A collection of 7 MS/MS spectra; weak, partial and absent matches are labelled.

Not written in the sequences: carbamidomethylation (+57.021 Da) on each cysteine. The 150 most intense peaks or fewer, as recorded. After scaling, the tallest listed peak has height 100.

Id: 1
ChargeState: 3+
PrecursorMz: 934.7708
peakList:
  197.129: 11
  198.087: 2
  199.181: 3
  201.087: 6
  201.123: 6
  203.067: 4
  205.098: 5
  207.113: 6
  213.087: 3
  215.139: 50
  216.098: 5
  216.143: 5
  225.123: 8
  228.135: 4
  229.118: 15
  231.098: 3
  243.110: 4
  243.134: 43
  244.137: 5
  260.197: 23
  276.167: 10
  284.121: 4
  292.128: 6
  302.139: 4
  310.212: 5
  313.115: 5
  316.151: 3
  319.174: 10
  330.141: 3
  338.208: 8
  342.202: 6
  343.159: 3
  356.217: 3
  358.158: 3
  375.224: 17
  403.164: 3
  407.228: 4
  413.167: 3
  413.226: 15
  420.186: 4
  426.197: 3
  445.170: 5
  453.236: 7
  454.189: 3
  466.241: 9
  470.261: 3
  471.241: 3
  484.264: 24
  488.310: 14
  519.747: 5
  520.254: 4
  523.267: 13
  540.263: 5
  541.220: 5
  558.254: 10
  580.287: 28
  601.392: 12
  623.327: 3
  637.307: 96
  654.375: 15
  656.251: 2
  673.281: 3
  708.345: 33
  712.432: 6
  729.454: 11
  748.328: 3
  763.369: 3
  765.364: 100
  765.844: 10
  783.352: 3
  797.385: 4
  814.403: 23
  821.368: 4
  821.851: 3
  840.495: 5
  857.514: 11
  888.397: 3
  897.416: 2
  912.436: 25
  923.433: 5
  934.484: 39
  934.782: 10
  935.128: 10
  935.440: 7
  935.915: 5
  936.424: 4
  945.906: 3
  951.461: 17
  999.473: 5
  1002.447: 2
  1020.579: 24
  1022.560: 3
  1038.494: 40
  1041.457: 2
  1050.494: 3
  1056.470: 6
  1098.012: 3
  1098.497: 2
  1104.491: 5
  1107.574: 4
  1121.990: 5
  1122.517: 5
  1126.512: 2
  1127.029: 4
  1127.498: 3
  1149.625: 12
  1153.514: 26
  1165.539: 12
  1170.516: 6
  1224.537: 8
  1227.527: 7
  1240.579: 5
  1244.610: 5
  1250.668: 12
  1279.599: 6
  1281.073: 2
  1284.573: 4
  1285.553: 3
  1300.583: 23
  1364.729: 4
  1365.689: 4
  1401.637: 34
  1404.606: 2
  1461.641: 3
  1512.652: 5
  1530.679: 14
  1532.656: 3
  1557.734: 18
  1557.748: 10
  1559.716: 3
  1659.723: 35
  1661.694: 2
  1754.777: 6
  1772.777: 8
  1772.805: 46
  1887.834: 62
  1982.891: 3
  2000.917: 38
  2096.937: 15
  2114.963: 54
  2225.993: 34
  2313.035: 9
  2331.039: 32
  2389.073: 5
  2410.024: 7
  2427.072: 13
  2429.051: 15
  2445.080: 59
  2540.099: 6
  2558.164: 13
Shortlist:
- ELIDSQNLDLEETFDSHCGIAHTR selected as M+2, probability 0.99
Fragment matches: 1887.834 (y(16)), 2445.080 (y(21)), 2114.963 (y(18)), 215.139 (a(2)), 1772.805 (y(15)), 243.134 (b(2)), 1038.494 (y(9)), 2000.917 (y(17)), 1659.723 (y(14)), 1401.637 (y(12)), 2225.993 (y(19)-NH3), 1153.514 (y(10)), 484.264 (y(4)), 814.403 (y(7)), 1300.583 (y(11)), 951.461 (y(8)), 413.226 (y(3)), 654.375 (y(6)), 229.118 (int. ID), 2096.937 (y(18)-H2O), 1530.679 (y(13)), 2427.072 (y(21)-H2O), 2558.164 (y(22)), 1165.539 (y(20)++), 765.844 (y(13)++), 319.174 (y(6)-NH3++), 276.167 (y(2)), 2313.035 (y(20)-NH3), 338.208 (b(3)-H2O), 225.123 (b(2)-H2O), 453.236 (b(4)-H2O), 201.123 (int. ID-CO), 342.202 (int. LID), 216.098 (int. SQ), 540.263 (b(5)-H2O), 445.170 (int. DSQN), 519.747 (y(9)++), 244.137 (b(2) isotope), 216.143 (a(2) isotope), 203.067 (int. DS), 243.110 (int. QN), 228.135 (int. NL), 356.217 (b(3)), 1982.891 (y(17)-H2O), 330.141 (int. SQN), 316.151 (int. IDS), 231.098 (int. ET), 471.241 (b(4)), 213.087 (int. ET-H2O), 821.851 (y(14)-NH3++), 783.352 (b(7)-NH3), 198.087 (int. SQ-H2O)

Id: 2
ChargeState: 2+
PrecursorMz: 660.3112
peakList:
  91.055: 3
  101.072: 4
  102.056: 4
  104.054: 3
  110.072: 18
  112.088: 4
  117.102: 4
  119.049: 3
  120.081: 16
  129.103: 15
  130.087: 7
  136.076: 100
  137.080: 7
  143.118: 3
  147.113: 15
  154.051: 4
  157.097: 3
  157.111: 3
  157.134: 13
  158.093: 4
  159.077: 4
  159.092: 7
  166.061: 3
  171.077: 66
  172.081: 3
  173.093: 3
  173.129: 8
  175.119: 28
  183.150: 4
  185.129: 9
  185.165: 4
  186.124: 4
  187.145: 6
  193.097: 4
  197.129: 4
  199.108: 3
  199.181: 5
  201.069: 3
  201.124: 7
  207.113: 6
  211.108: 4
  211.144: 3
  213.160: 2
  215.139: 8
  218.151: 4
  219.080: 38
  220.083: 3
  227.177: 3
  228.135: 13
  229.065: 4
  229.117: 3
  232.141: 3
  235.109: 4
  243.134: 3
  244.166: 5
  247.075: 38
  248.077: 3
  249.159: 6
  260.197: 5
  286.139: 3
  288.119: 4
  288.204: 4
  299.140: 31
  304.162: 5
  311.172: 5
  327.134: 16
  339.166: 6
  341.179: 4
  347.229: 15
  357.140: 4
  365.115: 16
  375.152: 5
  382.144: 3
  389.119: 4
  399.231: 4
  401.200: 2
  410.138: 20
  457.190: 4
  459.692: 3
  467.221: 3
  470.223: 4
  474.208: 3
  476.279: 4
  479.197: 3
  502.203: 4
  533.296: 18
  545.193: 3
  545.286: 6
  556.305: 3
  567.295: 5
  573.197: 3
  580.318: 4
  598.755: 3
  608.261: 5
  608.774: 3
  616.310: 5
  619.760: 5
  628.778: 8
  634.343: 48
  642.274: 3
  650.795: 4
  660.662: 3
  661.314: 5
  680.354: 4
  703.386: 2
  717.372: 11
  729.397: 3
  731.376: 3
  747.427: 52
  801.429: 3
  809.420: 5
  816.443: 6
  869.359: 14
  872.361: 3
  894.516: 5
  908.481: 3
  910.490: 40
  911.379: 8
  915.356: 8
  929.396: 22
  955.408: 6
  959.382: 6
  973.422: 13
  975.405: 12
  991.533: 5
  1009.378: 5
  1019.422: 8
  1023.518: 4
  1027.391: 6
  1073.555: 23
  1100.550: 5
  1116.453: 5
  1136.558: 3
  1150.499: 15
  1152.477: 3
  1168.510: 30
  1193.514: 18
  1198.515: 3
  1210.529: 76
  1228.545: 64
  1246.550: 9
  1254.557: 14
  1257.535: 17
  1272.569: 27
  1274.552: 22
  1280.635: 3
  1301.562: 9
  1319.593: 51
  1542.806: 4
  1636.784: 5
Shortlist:
- N[Deamidated]MYYITGESIK, probability 0.99
Fragment matches: 136.076 (imm. Y), 747.427 (y(7)), 634.343 (y(6)), 910.490 (y(8)), 247.075 (b(2)), 219.080 (a(2)), 1073.555 (y(9)), 410.138 (b(3)), 533.296 (y(5)), 129.103 (y(1)-H2O), 147.113 (y(1)), 347.229 (y(3)), 130.087 (y(1)-NH3), 137.080 (imm. Y isotope), 260.197 (y(2)), 375.152 (int. TGES), 288.119 (int. TGE), 229.065 (b(2)-H2O), 102.056 (imm. E), 382.144 (a(3)), 104.054 (imm. M), 573.197 (b(4)), 248.077 (b(2) isotope), 220.083 (a(2) isotope)

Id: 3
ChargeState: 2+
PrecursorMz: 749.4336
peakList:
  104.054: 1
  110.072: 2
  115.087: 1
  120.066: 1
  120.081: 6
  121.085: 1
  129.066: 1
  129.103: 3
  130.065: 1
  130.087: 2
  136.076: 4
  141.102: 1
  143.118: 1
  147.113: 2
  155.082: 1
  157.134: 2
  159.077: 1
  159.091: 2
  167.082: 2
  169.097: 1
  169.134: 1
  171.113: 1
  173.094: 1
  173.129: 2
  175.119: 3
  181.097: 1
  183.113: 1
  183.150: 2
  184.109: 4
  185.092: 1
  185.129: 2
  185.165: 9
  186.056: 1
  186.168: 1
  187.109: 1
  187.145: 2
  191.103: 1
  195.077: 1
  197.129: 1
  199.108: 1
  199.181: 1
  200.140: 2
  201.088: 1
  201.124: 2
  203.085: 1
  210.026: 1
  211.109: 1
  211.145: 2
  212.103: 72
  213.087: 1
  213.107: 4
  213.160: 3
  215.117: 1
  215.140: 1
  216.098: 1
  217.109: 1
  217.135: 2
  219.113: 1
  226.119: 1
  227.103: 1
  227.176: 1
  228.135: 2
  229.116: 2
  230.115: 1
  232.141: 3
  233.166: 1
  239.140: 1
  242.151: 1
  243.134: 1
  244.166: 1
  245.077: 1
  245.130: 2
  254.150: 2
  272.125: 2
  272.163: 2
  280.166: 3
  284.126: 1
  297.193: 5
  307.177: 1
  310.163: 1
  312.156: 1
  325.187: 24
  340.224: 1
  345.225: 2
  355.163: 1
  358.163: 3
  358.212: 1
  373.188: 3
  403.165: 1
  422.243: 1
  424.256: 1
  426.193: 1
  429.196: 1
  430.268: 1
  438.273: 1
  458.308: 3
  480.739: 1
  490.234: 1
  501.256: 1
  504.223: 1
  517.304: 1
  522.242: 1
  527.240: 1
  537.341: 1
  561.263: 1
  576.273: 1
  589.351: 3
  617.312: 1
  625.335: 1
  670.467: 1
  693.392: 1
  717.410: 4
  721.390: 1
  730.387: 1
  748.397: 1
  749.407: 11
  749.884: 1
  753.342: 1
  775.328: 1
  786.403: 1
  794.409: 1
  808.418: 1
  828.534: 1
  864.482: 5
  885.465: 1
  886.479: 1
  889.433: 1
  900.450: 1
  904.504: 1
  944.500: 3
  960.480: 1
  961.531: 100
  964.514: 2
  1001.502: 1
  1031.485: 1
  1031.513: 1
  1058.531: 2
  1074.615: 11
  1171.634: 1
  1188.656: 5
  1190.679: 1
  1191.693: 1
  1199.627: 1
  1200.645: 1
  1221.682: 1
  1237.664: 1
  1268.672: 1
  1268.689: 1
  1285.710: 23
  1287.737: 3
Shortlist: no peptide assigned

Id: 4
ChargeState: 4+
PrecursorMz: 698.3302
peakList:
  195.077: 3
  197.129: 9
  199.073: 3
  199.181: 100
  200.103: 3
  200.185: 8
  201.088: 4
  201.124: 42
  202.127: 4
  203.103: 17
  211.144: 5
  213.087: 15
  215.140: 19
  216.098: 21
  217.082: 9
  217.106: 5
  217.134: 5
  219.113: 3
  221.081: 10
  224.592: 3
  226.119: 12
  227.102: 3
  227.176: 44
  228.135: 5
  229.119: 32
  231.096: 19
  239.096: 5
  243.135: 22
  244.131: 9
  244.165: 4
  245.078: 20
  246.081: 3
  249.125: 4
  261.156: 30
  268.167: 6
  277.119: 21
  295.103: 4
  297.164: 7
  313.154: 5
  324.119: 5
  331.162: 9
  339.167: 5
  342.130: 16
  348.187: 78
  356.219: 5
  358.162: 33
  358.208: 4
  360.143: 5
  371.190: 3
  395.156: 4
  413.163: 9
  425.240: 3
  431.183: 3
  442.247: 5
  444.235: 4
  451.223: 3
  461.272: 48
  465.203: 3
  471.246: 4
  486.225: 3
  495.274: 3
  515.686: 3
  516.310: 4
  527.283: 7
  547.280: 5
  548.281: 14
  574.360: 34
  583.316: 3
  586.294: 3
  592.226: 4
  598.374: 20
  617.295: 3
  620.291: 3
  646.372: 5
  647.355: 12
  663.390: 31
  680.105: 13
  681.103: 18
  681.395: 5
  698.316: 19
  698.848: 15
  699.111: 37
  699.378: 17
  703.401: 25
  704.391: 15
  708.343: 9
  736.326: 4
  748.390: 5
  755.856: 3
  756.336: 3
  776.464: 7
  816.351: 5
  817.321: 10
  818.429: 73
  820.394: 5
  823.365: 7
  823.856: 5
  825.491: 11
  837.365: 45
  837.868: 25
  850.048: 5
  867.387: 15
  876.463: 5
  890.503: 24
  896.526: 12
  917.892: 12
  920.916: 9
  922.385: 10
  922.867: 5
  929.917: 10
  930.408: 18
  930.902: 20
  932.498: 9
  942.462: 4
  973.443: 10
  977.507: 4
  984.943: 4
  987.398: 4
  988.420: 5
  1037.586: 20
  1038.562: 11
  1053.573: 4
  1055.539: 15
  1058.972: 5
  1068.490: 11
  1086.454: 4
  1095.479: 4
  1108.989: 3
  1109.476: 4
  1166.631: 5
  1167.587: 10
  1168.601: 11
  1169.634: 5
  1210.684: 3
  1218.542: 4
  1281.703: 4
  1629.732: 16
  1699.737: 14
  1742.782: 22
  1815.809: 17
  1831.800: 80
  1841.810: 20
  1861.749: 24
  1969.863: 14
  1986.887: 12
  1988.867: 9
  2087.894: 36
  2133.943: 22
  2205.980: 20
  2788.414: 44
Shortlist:
- LLETEAFEDNTITTGWLDELISNK with a calcium ion in place of two protons (+37.947 Da) (unlocalised), probability 0.40
Fragment matches: 199.181 (a(2)), 348.187 (y(3)), 818.429 (y(7)), 461.272 (y(4)), 227.176 (b(2)), 2087.894 (b(18)), 574.360 (y(5)), 358.162 (int. LDE), 261.156 (y(2)), 703.401 (y(6)), 2133.943 (y(18)), 1841.810 (b(16)-H2O), 342.130 (int. ETE-H2O), 1969.863 (y(17)-NH3), 1986.887 (y(17)), 331.162 (y(3)-NH3), 244.131 (y(2)-NH3), 200.185 (a(2) isotope), 360.143 (int. ETE), 1058.972 (y(18)-NH3++), 356.219 (b(3)), 984.943 (y(17)-H2O++), 471.246 (int. LDEL)

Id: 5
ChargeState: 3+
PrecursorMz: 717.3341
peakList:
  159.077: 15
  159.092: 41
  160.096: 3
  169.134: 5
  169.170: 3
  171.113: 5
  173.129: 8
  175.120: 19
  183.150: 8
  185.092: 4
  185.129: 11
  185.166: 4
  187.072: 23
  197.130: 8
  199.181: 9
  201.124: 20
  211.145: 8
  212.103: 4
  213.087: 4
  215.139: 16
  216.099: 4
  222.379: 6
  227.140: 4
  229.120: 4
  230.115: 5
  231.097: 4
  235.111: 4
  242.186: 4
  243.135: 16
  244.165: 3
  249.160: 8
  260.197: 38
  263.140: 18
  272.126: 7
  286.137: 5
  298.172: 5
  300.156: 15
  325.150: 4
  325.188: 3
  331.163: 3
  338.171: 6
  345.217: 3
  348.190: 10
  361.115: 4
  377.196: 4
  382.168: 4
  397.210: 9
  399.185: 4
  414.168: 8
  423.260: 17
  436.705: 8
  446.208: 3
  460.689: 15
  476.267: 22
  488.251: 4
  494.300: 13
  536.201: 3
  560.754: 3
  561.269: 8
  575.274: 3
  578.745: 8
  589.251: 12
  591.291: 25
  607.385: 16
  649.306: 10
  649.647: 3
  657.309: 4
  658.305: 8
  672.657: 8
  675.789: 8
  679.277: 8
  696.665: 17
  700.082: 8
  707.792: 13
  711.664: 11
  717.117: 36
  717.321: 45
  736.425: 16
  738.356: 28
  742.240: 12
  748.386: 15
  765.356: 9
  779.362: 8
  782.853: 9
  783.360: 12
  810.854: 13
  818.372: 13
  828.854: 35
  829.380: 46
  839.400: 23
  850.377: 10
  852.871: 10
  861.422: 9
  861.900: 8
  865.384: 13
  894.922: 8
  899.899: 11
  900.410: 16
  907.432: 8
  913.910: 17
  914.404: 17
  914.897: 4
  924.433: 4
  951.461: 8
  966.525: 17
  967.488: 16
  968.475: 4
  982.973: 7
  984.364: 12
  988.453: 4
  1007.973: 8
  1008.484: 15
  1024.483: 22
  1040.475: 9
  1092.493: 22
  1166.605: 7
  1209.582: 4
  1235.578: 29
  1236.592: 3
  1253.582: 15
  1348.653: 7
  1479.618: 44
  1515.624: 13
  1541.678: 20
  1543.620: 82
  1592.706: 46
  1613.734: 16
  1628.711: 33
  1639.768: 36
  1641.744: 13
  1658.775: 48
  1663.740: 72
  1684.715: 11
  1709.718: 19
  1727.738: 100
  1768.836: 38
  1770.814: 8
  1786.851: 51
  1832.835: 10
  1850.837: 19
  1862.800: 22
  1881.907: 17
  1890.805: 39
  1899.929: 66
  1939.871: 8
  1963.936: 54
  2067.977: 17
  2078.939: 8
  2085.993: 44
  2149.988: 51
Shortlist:
- ADLEM[Oxidation]QIESLTEELAYLK plus a calcium ion in place of two protons (+37.947 Da), site not determined, probability 0.90
Fragment matches: 1727.738 (b(15)), 1543.620 (b(13)), 1663.740 (b(15)-CH4SO), 1899.929 (y(16)-CH4SO), 1963.936 (y(16)), 2149.988 (p), 1786.851 (y(15)-CH4SO), 1592.706 (b(14)-CH4SO), 1479.618 (b(13)-CH4SO), 1890.805 (b(16)), 260.197 (y(2)), 187.072 (b(2)), 1862.800 (a(16)), 1709.718 (b(15)-H2O), 1850.837 (y(15)), 423.260 (y(3)), 966.525 (y(8)), 607.385 (y(5)), 736.425 (y(6)), 159.077 (a(2)), 300.156 (b(3)), 494.300 (y(4)), 1515.624 (a(13)), 742.240 (b(6)), 984.364 (b(8)), 711.664 (p-NH3+++), 348.190 (int. LAY), 1832.835 (y(15)-H2O), 2078.939 (y(17)), 242.186 (y(2)-H2O)

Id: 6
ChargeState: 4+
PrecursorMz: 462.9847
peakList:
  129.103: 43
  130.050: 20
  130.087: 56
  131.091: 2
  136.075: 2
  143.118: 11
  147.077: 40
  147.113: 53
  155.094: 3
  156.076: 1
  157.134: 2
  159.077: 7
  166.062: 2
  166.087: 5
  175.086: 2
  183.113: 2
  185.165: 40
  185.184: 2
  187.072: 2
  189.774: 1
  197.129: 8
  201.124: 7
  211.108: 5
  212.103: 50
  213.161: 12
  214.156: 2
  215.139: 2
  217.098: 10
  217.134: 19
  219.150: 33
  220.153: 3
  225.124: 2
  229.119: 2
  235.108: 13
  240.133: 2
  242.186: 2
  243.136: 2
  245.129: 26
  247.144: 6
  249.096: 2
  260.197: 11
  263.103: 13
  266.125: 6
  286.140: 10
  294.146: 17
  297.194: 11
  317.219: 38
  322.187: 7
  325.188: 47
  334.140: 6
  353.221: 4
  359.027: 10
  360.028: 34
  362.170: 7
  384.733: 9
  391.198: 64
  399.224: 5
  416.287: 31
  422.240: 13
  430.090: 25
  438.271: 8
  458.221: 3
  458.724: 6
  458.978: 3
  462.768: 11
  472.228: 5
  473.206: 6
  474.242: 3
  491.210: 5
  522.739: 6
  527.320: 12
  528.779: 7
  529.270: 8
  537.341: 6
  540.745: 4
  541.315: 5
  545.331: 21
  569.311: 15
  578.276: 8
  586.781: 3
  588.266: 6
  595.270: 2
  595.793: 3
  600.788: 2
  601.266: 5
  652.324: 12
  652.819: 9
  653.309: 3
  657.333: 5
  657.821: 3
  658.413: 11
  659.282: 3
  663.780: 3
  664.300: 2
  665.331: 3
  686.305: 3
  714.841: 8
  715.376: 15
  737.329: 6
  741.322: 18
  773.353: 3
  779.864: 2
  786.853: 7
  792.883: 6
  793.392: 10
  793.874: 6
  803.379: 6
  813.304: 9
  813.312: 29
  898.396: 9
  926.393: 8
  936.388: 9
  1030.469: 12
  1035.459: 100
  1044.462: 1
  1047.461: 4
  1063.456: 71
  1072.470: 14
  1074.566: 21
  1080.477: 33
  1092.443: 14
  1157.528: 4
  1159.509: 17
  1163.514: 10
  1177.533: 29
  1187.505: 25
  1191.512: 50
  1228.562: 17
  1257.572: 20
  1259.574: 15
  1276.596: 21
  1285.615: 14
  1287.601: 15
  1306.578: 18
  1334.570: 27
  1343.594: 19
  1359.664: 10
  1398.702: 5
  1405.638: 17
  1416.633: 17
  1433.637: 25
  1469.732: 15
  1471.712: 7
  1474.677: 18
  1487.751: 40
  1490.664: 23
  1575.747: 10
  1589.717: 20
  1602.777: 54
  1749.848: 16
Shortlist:
- VFDALNDIHQLEVGIK plus a calcium ion in place of two protons (+37.947 Da), site not determined, probability 0.90
Fragment matches: 1035.459 (a(9)), 1063.456 (b(9)), 130.087 (y(1)-NH3), 1602.777 (y(14)), 147.113 (y(1)), 1191.512 (b(10)), 129.103 (y(1)-H2O), 1487.751 (y(13)), 317.219 (y(3)), 219.150 (a(2)), 416.287 (y(4)), 813.312 (b(7)), 1433.637 (b(12)), 545.331 (y(5)), 1589.717 (b(14)), 1405.638 (a(12)), 1749.848 (y(15)), 1469.732 (y(13)-H2O), 1285.615 (y(11)-H2O), 527.320 (y(5)-H2O), 652.324 (y(11)++), 658.413 (y(6)), 260.197 (y(2)), 1163.514 (a(10)), 286.140 (int. EVG), 384.733 (y(7)-H2O++), 898.396 (a(8)), 926.393 (b(8)), 362.170 (b(3)), 786.853 (b(14)-NH3++), 247.144 (b(2)), 334.140 (int. FDA), 792.883 (y(14)-H2O++), 458.724 (p-NH3++++), 1398.702 (y(12)-H2O), 399.224 (int. LEVG), 458.978 (p-NH3++++ isotope), 220.153 (a(2) isotope), 586.781 (y(10)-NH3++), 131.091 (y(1)-NH3 isotope), 242.186 (y(2)-H2O)

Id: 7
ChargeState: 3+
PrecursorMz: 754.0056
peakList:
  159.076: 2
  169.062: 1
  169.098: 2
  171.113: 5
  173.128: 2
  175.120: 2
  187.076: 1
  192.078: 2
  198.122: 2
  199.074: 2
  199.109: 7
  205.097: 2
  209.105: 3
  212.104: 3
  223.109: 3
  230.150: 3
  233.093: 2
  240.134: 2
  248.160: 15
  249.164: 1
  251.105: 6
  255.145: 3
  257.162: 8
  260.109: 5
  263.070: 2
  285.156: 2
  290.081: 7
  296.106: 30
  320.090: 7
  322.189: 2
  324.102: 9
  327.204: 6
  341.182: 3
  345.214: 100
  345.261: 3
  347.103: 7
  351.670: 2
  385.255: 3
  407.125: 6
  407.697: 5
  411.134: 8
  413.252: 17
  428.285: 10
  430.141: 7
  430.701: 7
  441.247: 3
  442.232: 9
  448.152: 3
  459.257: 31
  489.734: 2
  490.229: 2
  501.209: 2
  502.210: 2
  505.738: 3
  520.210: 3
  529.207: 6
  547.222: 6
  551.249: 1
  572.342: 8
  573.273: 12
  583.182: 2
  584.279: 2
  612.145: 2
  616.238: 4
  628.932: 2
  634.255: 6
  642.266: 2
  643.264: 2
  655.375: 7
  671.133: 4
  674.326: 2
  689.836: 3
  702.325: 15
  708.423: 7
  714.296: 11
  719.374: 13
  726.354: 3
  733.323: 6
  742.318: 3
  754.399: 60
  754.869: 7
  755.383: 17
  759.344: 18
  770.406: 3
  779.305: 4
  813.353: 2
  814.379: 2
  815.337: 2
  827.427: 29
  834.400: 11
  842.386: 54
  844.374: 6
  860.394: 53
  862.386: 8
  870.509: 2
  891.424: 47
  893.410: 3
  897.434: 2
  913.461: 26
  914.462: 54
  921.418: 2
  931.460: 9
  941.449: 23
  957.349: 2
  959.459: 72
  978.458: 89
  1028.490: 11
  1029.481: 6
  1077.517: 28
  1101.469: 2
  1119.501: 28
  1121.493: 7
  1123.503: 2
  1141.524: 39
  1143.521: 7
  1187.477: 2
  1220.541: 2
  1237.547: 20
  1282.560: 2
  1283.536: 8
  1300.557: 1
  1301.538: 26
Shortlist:
- KAGGVCEGTVCYSGDM[Oxidation]LNPTK, probability 0.99
Specificity: one end was not made by the enzyme
Fragment matches: 345.214 (y(3)), 978.458 (y(9)), 959.459 (b(10)), 914.462 (y(9)-CH4SO), 842.386 (b(9)-H2O), 860.394 (b(9)), 891.424 (y(8)), 1141.524 (y(10)), 459.257 (y(4)), 296.106 (int. CY-CO), 827.427 (y(8)-CH4SO), 1119.501 (b(11)), 1077.517 (y(10)-CH4SO), 1301.538 (y(11)), 941.449 (b(10)-H2O), 1237.547 (y(11)-CH4SO), 759.344 (b(8)), 413.252 (b(5)), 702.325 (b(7)), 248.160 (y(2)), 719.374 (y(6)), 573.273 (b(6)), 834.400 (y(7)), 324.102 (int. CY), 442.232 (y(4)-NH3), 411.134 (int. CYS), 1283.536 (y(11)-H2O), 257.162 (b(3)), 572.342 (y(5)), 430.701 (b(9)++), 320.090 (int. GDM[Oxidation]), 347.103 (int. CEG), 655.375 (y(6)-CH4SO), 199.109 (int. PT), 290.081 (int. CE), 407.125 (int. SGDM[Oxidation]), 844.374 (y(15)++), 251.105 (int. YS), 327.204 (y(3)-H2O), 171.113 (int. PT-CO), 260.109 (int. VC), 230.150 (y(2)-H2O), 385.255 (a(5)), 441.247 (y(4)-H2O), 742.318 (b(8)-NH3), 448.152 (int. CEGT), 223.109 (int. YS-CO), 212.104 (int. NP), 770.406 (y(7)-CH4SO), 1282.560 (b(12)), 285.156 (int. AGGV), 1123.503 (y(10)-H2O), 489.734 (y(9)++), 240.134 (b(3)-NH3), 263.070 (int. DM[Oxidation]), 642.266 (y(11)-H2O++), 1101.469 (b(11)-H2O), 351.670 (b(7)++), 674.326 (a(7)), 159.076 (int. GT), 233.093 (int. YS-H2O), 198.122 (b(5)-H2O++), 249.164 (y(2) isotope), 551.249 (b(11)-H2O++)

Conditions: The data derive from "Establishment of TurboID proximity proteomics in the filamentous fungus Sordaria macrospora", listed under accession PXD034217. Material from Sordaria macrospora was analysed. Proteins were subjected to digestion with trypsin. The peptides were measured on Q Exactive HF. Charge deconvolution was applied to those fragments whose charge was readable.